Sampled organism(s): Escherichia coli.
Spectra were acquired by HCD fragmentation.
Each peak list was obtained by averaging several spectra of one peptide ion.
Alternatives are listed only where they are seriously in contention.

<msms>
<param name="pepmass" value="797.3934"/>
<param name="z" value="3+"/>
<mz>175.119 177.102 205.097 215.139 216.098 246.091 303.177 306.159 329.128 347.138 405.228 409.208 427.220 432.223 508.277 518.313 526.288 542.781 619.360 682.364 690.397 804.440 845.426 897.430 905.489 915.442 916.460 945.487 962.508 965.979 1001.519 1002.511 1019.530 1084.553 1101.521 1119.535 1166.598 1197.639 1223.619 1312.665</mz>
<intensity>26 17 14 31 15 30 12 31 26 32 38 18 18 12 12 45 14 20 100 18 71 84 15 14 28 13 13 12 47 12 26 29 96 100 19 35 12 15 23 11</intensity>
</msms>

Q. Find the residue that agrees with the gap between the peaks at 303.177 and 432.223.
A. The step is 129.046; glutamate (E) has residue mass 129.043 and matches it.

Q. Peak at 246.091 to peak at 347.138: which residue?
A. Peak-to-peak difference 101.047; matches threonine (T), residue mass 101.048.

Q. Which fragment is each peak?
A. {"175.119": "y1", "303.177": "y2", "432.223": "y3", "682.364": "y5", "845.426": "y6", "916.460": "y7", "1084.553": "y9", "542.781": "y9^2", "1197.639": "y10", "1312.665": "y11", "965.979": "y17^2", "246.091": "b2", "347.138": "b3", "329.128": "b3-18", "427.220": "int(TDLP)"}

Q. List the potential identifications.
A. MNTISSLETTDLPAAYHIEQR, almost certain, 99%

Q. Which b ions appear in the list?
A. b2 and b3.

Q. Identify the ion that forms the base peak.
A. m/z: 1084.553 | Ion: y9 | Description: the last 9 residues (PAAYHIEQR), charge 1+

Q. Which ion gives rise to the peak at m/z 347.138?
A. The peak at m/z 347.138 comes from b3, that is, the first 3 residues (MNT), charge 1+.